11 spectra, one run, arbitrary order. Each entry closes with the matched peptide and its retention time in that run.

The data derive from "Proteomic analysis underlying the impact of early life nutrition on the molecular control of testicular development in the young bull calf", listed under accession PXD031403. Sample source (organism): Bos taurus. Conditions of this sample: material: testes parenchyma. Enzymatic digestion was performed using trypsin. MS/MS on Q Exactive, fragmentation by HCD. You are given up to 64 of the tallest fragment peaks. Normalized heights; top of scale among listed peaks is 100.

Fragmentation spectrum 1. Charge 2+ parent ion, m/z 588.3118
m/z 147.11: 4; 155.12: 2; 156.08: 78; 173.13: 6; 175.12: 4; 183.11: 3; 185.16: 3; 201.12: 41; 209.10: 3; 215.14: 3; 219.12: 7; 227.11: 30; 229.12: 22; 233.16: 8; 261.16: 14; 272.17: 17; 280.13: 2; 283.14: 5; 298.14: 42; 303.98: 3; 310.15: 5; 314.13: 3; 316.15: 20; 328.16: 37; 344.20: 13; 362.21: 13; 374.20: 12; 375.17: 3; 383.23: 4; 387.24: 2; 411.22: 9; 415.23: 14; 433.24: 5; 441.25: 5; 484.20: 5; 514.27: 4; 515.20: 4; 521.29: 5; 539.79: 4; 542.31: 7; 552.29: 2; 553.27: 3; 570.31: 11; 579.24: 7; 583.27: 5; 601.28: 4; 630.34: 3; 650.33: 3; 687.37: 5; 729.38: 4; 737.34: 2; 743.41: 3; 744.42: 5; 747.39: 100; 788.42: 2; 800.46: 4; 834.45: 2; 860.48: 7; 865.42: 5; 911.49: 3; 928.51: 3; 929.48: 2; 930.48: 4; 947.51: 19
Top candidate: DLSIPESSTVK (confidence 99%)
Marked peaks: 147.11 is y1, 201.12 is a2, 229.12 is b2, 298.14 is b3-H2O, 314.13 is int. PES, 316.15 is b3, 374.20 is y7²⁺, 411.22 is b4-H2O, 521.29 is y5, 601.28 is int. PESSTV, 650.33 is y6, 729.38 is y7-H2O, 747.39 is y7, 860.48 is y8, 930.48 is y9-NH3, 947.51 is y9
RT (min): 49.3

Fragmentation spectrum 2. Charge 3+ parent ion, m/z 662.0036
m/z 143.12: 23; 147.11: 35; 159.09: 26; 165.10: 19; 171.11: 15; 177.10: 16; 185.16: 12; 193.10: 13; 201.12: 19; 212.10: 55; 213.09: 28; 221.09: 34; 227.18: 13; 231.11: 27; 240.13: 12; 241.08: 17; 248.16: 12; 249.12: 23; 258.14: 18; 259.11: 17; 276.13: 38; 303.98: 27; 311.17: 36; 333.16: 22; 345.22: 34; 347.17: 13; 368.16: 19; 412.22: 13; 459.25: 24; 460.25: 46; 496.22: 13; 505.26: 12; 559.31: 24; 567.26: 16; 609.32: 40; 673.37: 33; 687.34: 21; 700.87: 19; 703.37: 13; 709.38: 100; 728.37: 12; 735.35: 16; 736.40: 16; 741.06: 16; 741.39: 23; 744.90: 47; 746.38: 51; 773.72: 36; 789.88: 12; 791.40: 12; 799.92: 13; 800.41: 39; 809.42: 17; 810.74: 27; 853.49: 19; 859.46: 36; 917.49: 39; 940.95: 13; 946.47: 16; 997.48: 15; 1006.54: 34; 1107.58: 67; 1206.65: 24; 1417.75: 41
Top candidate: YGFQAPNVTFIHGYIEK (confidence 99%)
Marked peaks: 147.11 is y1, 193.10 is a2, 201.12 is int. VT, 212.10 is int. PN, 221.09 is b2, 231.11 is int. TF-H2O, 249.12 is int. TF, 258.14 is y2-H2O, 311.17 is int. PNV, 333.16 is int. GFQ, 347.17 is int. FQA, 368.16 is b3, 412.22 is int. PNVT, 496.22 is b4, 567.26 is b5, 609.32 is y5, 700.87 is y12-NH3²⁺, 709.38 is y12²⁺, 728.37 is y6-H2O, 744.90 is y13²⁺, 746.38 is y6, 789.88 is b14-NH3²⁺, 799.92 is y14-H2O²⁺, 800.41 is y14-NH3²⁺, 859.46 is y7, 1006.54 is y8, 1107.58 is y9, 1206.65 is y10, 1417.75 is y12
RT (min): 86.6

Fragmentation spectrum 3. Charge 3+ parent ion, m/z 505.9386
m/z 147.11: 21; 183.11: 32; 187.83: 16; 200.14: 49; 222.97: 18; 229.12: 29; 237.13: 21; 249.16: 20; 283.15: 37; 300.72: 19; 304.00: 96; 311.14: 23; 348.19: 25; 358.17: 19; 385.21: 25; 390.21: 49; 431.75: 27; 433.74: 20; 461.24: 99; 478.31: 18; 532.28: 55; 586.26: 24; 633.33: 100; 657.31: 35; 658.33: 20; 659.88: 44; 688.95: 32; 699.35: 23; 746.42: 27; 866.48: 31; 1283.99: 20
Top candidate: LDVEEIALTAASQR (confidence 99%)
Marked peaks: 229.12 is b2, 390.21 is y3, 461.24 is y4, 532.28 is y5, 586.26 is b5, 633.33 is y6, 699.35 is b6, 746.42 is y7
RT (min): 87.9

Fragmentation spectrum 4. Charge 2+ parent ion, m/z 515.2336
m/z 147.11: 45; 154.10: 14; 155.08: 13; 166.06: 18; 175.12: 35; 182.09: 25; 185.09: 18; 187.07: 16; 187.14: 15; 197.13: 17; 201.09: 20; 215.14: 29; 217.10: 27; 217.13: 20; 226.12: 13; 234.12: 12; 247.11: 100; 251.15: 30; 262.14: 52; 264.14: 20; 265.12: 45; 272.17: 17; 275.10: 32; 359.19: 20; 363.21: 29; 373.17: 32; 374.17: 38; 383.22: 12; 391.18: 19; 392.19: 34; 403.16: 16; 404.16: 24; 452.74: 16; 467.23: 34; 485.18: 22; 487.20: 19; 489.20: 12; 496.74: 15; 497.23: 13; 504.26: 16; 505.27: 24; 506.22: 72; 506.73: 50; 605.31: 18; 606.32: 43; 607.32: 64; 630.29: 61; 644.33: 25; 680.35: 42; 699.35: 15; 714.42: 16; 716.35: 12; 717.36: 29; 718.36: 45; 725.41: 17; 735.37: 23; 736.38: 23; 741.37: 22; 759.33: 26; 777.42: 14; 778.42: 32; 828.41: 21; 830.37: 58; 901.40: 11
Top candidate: QAAEYYER (confidence 99%)
Marked peaks: 175.12 is y1, 182.09 is b2-H2O, 467.23 is y3, 506.22 is precursor-H2O²⁺, 506.73 is precursor-NH3²⁺, 630.29 is y4, 759.33 is y5, 830.37 is y6, 901.40 is y7
RT (min): 22.8

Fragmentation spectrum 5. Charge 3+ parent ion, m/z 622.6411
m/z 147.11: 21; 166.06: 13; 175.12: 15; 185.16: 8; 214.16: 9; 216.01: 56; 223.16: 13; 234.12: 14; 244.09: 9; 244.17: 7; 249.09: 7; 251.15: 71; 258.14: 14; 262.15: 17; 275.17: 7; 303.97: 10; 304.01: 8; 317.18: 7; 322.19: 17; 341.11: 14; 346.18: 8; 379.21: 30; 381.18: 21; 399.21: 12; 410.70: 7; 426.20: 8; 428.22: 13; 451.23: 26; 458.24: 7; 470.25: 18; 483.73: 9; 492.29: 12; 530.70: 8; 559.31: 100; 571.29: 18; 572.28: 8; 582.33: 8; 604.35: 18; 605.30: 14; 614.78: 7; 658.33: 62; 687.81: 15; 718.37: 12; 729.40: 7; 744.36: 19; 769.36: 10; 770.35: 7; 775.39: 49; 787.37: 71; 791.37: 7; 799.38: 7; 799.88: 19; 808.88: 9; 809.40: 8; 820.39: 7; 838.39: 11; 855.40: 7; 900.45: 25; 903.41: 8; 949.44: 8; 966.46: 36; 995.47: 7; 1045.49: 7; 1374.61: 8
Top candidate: LHQISGSDQLESTAHSR (confidence 99%)
Marked peaks: 175.12 is y1, 223.16 is a2, 244.09 is int. DQ, 251.15 is b2, 258.14 is int. ISG, 262.15 is y2, 379.21 is b3, 399.21 is y3, 410.70 is b8-H2O²⁺, 470.25 is y4, 483.73 is b9²⁺, 492.29 is b4, 571.29 is y5, 572.28 is y10²⁺, 658.33 is y6, 687.81 is y13²⁺, 744.36 is y14²⁺, 769.36 is y7-H2O, 787.37 is y7, 799.38 is y15-H2O²⁺, 799.88 is y15-NH3²⁺, 820.39 is b8-H2O, 838.39 is b8, 900.45 is y8, 949.44 is b9-NH3, 966.46 is b9, 1374.61 is y13
RT (min): 29.3

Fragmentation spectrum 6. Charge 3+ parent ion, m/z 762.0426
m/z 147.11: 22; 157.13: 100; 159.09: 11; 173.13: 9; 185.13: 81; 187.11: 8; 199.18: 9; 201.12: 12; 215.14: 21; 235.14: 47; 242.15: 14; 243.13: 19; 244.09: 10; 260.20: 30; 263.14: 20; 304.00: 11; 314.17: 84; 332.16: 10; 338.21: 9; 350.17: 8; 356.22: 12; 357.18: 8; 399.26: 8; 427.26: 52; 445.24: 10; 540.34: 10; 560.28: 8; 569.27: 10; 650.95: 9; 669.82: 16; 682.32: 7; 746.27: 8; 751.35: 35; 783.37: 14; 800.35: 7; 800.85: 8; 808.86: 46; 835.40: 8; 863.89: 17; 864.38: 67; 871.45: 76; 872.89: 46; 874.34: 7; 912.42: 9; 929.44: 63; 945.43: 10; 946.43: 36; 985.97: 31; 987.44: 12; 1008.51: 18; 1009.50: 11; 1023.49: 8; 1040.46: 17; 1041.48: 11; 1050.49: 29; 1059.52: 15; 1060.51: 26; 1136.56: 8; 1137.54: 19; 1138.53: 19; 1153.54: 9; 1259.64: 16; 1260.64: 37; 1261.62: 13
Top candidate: AIELLQDYSDQHPENAAEIK (confidence 99%)
Marked peaks: 147.11 is y1, 157.13 is a2, 185.13 is b2, 215.14 is int. IE-CO, 242.15 is int. LQ, 243.13 is int. IE, 244.09 is int. QD, 260.20 is y2, 314.17 is b3, 338.21 is int. IEL-H2O, 356.22 is int. IEL, 357.18 is int. LQD, 399.26 is a4, 427.26 is b4, 540.34 is b5, 560.28 is y10-NH3²⁺, 669.82 is y12²⁺, 751.35 is y13²⁺, 800.35 is y14-NH3²⁺, 800.85 is y14-NH3²⁺ isotope, 808.86 is y14²⁺, 863.89 is y15-H2O²⁺, 864.38 is y15-NH3²⁺, 871.45 is y8, 872.89 is y15²⁺, 929.44 is y16²⁺, 985.97 is y17²⁺, 1008.51 is y9, 1050.49 is y18²⁺, 1136.56 is y10
RT (min): 69.3

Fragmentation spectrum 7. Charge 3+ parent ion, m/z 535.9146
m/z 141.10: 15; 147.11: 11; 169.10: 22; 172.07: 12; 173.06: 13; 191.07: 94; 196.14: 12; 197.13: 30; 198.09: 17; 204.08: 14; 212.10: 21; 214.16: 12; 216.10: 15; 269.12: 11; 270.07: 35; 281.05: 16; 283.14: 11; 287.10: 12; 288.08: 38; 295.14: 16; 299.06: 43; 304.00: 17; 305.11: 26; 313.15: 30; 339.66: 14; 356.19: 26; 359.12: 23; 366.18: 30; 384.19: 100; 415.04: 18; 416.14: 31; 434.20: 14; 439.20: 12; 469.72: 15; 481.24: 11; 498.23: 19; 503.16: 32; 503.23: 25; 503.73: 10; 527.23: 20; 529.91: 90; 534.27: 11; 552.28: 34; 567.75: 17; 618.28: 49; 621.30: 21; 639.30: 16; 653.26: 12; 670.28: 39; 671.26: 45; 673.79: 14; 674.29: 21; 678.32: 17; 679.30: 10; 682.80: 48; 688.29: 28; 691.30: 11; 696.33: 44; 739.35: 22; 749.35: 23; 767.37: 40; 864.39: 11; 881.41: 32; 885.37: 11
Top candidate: QLETEQREEQC[+57.0215]R (confidence 99%)
Marked peaks: 214.16 is a2, 439.20 is y6²⁺, 503.23 is y7²⁺, 529.91 is precursor-H2O³⁺, 567.75 is y8²⁺, 618.28 is y9²⁺, 673.79 is y10-H2O²⁺, 674.29 is y10-NH3²⁺, 682.80 is y10²⁺, 739.35 is y11²⁺
RT (min): 17.5

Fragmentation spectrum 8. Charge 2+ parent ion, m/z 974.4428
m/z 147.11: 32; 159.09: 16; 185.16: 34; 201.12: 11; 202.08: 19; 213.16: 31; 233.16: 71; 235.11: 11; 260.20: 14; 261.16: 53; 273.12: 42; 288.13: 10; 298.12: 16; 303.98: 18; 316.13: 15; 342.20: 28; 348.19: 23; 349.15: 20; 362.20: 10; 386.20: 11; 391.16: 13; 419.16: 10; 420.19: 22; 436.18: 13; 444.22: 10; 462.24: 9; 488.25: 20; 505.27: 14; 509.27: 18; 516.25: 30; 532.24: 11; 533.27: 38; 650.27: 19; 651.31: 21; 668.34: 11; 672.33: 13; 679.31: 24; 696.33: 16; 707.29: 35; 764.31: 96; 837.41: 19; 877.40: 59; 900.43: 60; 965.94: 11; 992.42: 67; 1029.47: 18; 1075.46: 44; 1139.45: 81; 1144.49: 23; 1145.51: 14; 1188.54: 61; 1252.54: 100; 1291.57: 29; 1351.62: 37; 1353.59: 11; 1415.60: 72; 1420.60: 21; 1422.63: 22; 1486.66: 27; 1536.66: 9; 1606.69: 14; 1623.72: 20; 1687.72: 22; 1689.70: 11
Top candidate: IVEWEFDEPMYFNTK (confidence 99%)
Marked peaks: 147.11 is y1, 159.09 is imm(W), 185.16 is a2, 213.16 is b2, 342.20 is b3, 362.20 is y3, 509.27 is y4, 672.33 is y5, 900.43 is y7, 965.94 is precursor-NH3²⁺, 1029.47 is y8, 1144.49 is y9, 1145.51 is b9, 1291.57 is y10, 1420.60 is y11, 1606.69 is y12
RT (min): 97.2

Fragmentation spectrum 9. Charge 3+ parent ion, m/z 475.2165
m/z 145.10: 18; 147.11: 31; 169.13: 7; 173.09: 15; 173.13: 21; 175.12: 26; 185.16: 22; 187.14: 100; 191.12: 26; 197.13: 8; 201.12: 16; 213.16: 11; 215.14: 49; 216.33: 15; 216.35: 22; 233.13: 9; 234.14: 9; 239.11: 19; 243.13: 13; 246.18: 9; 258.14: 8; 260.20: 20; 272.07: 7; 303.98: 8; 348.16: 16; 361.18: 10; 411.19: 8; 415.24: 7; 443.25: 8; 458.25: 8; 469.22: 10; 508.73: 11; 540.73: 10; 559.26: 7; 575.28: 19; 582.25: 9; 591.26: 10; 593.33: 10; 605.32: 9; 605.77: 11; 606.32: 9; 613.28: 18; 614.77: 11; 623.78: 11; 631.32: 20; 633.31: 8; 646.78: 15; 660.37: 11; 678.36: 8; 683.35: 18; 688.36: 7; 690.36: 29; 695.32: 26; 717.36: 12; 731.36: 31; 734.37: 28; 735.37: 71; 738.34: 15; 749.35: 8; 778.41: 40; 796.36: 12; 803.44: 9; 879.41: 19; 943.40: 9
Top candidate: LETHM[+15.9949]TPEM[+15.9949]FR (confidence 99%)
Marked peaks: 175.12 is y1, 215.14 is a2, 243.13 is b2, 348.16 is y5²⁺, 469.22 is y3, 508.73 is y8-CH4SO²⁺, 540.73 is y8²⁺, 559.26 is y9-CH4SO²⁺, 582.25 is y9-H2O²⁺, 591.26 is y9²⁺, 631.32 is y5-CH4SO, 646.78 is y10-H2O²⁺, 695.32 is y5, 796.36 is y6, 879.41 is y7-CH4SO, 943.40 is y7
RT (min): 29.9

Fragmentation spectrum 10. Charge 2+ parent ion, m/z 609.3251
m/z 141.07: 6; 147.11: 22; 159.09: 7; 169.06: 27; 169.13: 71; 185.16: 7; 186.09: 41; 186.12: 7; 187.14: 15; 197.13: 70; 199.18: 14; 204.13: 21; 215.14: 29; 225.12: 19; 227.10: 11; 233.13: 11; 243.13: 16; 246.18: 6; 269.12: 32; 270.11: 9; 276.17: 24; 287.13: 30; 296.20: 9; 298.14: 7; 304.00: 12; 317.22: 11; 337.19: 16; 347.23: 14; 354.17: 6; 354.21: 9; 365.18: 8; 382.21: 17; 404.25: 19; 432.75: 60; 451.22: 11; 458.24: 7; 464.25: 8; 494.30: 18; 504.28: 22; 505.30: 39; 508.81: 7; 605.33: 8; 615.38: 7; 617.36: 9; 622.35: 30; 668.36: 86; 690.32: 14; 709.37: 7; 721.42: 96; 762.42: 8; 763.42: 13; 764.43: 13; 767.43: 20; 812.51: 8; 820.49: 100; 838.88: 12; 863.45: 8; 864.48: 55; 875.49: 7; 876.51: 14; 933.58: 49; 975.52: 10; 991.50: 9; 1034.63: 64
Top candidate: [-17.0265]-QLEPVYTSLGK (confidence 99%)
Marked peaks: 147.11 is y1, 186.12 is y2-H2O, 197.13 is a2, 204.13 is y2, 225.12 is b2, 317.22 is y3, 354.17 is b3, 404.25 is y4, 432.75 is y8²⁺, 451.22 is b4, 505.30 is y5, 668.36 is y6, 767.43 is y7, 864.48 is y8, 975.52 is y9-H2O
RT (min): 78.0

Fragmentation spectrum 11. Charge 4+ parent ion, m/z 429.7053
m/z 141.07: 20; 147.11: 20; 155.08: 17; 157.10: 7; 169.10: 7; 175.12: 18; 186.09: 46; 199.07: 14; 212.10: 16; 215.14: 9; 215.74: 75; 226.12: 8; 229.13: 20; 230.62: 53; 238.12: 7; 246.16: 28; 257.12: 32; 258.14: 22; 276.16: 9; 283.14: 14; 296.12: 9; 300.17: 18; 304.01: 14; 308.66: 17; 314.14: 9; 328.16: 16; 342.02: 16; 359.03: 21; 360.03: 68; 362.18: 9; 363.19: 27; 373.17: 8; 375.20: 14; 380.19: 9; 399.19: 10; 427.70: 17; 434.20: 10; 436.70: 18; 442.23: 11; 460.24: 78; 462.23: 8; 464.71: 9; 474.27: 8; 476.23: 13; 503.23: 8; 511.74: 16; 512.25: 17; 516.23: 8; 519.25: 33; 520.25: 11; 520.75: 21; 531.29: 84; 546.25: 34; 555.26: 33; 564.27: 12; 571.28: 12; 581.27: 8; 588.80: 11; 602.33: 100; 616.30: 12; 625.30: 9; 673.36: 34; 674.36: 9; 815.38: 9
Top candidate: ELHNSPHGPASEPSEK (confidence 99%)
Marked peaks: 147.11 is y1, 215.14 is a2, 226.12 is int. GPA, 230.62 is y4²⁺, 258.14 is y2-H2O, 276.16 is y2, 296.12 is int. SEP-H2O, 314.14 is int. SEP, 362.18 is b3-H2O, 363.19 is y3, 380.19 is b3, 399.19 is b7-H2O²⁺, 427.70 is b8-H2O²⁺, 436.70 is b8²⁺, 442.23 is y4-H2O, 460.24 is y4, 476.23 is b4-H2O, 511.74 is b10-H2O²⁺, 512.25 is b10-H2O²⁺ isotope, 520.75 is b10²⁺, 555.26 is b11-H2O²⁺, 564.27 is b11²⁺, 571.28 is y5-H2O, 581.27 is b5, 815.38 is b7
Probably mixed in: GGAAAGVEAR (2+, m/z 429.73): 175.12 is y1, 186.09 is b3, 246.16 is y2, 257.12 is b4, 328.16 is b5, 375.20 is y3, 531.29 is y5, 602.33 is y6, 673.36 is y7
RT (min): 17.4